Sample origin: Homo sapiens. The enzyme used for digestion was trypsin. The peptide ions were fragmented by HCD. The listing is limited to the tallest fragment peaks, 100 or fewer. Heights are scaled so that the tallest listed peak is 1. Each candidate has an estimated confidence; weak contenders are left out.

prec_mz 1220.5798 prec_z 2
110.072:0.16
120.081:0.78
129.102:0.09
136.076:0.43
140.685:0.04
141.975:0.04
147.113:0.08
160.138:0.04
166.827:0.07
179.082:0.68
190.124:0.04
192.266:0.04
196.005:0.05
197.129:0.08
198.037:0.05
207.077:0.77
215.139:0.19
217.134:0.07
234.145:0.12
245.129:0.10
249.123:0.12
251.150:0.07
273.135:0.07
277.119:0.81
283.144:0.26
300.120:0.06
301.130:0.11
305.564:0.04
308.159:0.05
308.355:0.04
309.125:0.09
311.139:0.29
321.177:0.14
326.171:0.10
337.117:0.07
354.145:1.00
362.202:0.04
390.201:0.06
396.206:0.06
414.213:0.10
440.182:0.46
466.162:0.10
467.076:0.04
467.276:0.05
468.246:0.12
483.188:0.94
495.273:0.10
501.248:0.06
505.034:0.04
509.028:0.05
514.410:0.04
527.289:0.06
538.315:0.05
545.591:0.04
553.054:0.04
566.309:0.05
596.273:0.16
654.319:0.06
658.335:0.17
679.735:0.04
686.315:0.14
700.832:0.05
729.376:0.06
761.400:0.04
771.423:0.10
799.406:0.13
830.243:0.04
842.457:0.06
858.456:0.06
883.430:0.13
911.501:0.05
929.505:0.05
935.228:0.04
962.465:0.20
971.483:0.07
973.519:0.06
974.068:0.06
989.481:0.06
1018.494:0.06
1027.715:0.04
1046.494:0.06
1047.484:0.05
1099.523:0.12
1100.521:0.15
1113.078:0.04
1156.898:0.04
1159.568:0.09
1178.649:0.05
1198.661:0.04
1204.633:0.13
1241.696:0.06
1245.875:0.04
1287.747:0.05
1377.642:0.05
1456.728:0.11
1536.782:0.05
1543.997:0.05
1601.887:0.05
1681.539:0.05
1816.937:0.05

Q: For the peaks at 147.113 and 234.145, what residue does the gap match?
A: Difference 87.032, in line with serine (S) (residue mass 87.032).

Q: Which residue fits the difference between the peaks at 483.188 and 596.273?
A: They sit 113.085 apart, and that matches leucine or isoleucine (L/I) (residue mass 113.084).

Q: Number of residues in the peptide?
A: Peptide length = 20 residues.

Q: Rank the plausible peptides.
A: (+43.01)-YFEITSEAPFLHYLSMFSSK [0.99]

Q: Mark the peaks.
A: 354.145 b2, 483.188 b3, 277.119 internal-FE, 120.081 imm(F), 207.077 b1, 179.082 a1, 136.076 imm(Y), 962.465 y8, 215.139 internal-IT, 658.335 internal-PFLHY, 596.273 b4, 110.072 imm(H), 1100.521 y9+i, 686.315 y6, 321.177 y3, 799.406 y7, 234.145 y2, 468.246 y4, 249.123 internal-FE-28, 1099.523 y9, 1456.728 y12, 301.130 internal-HY, 245.129 internal-PF, 771.423 internal-PFLHYL, 414.213 internal-LHY, 495.273 internal-PFLH, 129.102 y1-18, 147.113 y1, 197.129 internal-IT-18, 251.150 internal-LH, 273.135 internal-HY-28, 217.134 internal-PF-28, 501.248 internal-HYLS, 390.201 internal-FEI

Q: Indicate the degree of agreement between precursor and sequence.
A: Calculated m/z 1220.5801 implies an error of -0.3 ppm.

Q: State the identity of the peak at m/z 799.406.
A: The identity of the m/z 799.406 peak is y7: the last 7 residues (LSMFSSK), charge 1+.